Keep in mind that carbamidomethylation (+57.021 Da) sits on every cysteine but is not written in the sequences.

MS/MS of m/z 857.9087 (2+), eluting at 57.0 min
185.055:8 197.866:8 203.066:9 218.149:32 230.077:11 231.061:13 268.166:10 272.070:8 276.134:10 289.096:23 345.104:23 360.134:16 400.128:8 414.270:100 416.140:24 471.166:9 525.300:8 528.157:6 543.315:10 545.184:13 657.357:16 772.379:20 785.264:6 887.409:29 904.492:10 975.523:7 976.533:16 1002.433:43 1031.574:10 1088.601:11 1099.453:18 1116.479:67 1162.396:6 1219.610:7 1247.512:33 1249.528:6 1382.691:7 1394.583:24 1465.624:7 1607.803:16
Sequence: GEFYNEASNMQLAIK
Estimated confidence: 60%
Also possible: another sequence or form, probability 40%
Observed mass: 1713.803 Da
Identified fragments:
y8	904.492
y9	975.523
Probably co-isolated: DDNAEFQCQAFMNDDDNEPVAK, 3+, precursor 858.34. Ions: y2 218.149, b2 231.061, b3 345.104, y4 414.270, b4 416.140, y5 543.315, b5 545.184, y6 657.357, y7 772.379, y8 887.409, y9 1002.433, y10 1116.479, y12 1394.583, y13 1465.624

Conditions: The sample was sourced from Schistosoma mansoni. Experimental condition: material: esophageal fragment of adult worm; time: adult, 45 days after mouse infection. Protease for the digest: trypsin. The data come from Q Exactive HF.